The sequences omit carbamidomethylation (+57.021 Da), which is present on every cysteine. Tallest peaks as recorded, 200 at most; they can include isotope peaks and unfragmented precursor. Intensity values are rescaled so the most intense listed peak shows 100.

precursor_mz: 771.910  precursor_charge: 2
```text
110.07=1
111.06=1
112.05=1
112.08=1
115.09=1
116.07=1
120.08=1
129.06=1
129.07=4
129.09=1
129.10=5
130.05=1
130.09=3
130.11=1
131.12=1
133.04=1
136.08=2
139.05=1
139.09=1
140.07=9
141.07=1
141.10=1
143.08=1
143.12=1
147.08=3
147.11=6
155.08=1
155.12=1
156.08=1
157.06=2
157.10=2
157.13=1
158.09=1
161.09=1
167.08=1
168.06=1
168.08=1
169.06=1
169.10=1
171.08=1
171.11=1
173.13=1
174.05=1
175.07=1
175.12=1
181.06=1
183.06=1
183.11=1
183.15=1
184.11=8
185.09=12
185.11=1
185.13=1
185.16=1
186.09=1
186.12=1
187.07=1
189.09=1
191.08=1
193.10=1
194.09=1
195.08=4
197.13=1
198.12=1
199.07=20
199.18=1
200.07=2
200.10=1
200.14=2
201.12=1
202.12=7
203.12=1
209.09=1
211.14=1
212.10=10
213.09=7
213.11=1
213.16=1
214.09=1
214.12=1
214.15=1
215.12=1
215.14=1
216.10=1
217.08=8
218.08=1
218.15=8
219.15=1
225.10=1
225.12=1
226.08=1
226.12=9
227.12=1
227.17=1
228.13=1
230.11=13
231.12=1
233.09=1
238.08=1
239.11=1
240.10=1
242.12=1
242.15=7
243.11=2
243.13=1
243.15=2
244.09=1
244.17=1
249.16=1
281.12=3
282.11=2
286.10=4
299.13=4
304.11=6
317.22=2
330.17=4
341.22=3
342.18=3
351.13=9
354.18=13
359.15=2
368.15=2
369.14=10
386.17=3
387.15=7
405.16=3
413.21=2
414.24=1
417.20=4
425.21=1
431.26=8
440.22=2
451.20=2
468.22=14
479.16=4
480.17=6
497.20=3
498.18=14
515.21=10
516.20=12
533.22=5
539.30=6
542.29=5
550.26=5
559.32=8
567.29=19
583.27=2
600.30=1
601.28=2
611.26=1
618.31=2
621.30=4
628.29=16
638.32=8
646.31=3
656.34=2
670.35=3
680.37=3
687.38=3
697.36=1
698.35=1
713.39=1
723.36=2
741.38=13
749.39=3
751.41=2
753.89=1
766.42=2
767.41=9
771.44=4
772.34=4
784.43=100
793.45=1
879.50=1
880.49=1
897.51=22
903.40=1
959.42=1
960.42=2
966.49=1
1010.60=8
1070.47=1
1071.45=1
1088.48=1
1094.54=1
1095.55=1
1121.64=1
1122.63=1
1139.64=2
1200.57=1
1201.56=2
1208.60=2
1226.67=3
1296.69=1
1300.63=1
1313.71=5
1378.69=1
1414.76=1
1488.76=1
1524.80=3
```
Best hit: QTSSEIIPQQNVAK
Certainty: near certain
Modifications: none
Molecular formula: C65H111N19O24
Theoretical neutral mass: 1541.8049 Da
Backbone bonds with an ion: 13 of 13
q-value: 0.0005
Explained peaks: 129.10: y1-H2O+ | 130.09: y1-NH3+ | 130.11: y1-H2O+ 13C | 143.12: int. VA-CO | 147.08: int. SS-CO | 147.11: y1+ | 157.06: int. SS-H2O | 161.09: int. TS-CO | 171.08: int. TS-H2O | 171.11: int. VA | 175.07: int. SS | 183.15: int. IP-CO | 186.12: int. NV-CO | 189.09: int. TS | 198.12: int. PQ-CO | 199.07: int. SE-H2O | 199.18: int. II-CO | 200.07: int. SE-H2O 13C | 200.14: y2-H2O+ | 201.12: y2-NH3+ | 202.12: a2+ | 203.12: a2+ 13C | 211.14: int. IP | 212.10: b2-H2O+ | 213.09: b2-NH3+ | 213.11: b2-H2O+ 13C | 214.09: b2-NH3+ 13C | 214.12: int. NV | 215.14: int. EI-CO | 217.08: int. SE | 218.08: int. SE 13C | 218.15: y2+ | 219.15: y2+ 13C | 225.12: int. EI-H2O | 226.12: int. PQ | 227.12: int. PQ 13C | 227.17: int. II | 230.11: b2+ | 231.12: b2+ 13C | 243.11: int. QN | 243.13: int. EI | 286.10: int. SSE-H2O | 299.13: b3-H2O+ | 304.11: int. SSE | 317.22: y3+ | 330.17: int. SEI | 342.18: int. QNV | 354.18: int. PQQ | 386.17: b4-H2O+ | 387.15: b4-NH3+ | 405.16: int. TSSE | 413.21: int. QNVA | 414.24: y4-NH3+ | 417.20: int. SSEI | 431.26: y4+ | 468.22: int. PQQN | 515.21: b5-H2O+ | 516.20: b5-NH3+ | 533.22: b5+ | 542.29: y5-NH3+ | 559.32: y5+ | 567.29: int. PQQNV | 618.31: a6+ | 628.29: b6-H2O+ | 638.32: int. PQQNVA | 646.31: b6+ | 670.35: y6-NH3+ | 687.38: y6+ | 741.38: b7-H2O+ | 767.41: y7-NH3+ | 784.43: y7+ | 880.49: y8-NH3+ | 897.51: y8+ | 966.49: b9-H2O+ | 1010.60: y9+ | 1094.54: b10-H2O+ | 1121.64: y10-H2O+ | 1139.64: y10+ | 1226.67: y11+ | 1296.69: y12-NH3+ | 1313.71: y12+ | 1378.69: b13-H2O+ | 1414.76: y13+

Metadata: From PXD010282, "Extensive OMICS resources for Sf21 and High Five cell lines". Species in the dataset: Spodoptera frugiperda and Trichoplusia ni. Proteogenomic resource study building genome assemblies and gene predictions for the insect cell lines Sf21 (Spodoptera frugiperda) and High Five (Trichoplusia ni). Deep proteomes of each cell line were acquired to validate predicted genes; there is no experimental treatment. Sample details: strain: Sf21; material: cells; extract: tryptic peptides, high pH reversed-phase prefractionated; method: MaxQuant Andromeda peak list, HCD FTMS. The enzyme used for digestion was trypsin. Note that fragments of known charge are reported as if singly charged.